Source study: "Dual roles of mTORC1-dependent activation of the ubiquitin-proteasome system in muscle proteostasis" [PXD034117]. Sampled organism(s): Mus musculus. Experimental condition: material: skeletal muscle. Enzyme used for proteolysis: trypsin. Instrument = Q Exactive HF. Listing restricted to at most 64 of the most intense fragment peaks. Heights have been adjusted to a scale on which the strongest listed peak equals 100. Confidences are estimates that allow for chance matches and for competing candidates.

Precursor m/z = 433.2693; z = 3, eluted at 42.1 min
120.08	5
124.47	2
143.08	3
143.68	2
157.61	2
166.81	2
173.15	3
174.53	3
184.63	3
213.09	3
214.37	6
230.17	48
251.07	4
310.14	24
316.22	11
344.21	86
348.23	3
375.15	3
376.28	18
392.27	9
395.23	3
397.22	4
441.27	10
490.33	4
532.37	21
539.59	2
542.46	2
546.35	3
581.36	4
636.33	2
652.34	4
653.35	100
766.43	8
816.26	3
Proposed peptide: (tmt)-NPPDIVGK(tmt) [95%]
Modifications: a TMT 6/10/11-plex tag on the N-terminus and a TMT 6/10/11-plex tag on K8; Chemical formula: C53[13C]8H102N12[15N]2O16; Calculated monoisotopic mass: 1296.7807 Da; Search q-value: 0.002; Protein: Myelin protein P0 (Mpz, P27573); Position in protein: 131-138; Taxon: Mus musculus; Neutral mass: 1296.786 Da; Order not shown by the fragments: P3-D4, V6-G7
Peak assignments: 213.09: int PD; 230.17: intact tag; 310.14: int PPD; 316.22: a1; 344.21: b1; 376.28: y1; 441.27: b2; 532.37: y3; 636.33: b4-NH3; 653.35: b4; 766.43: b5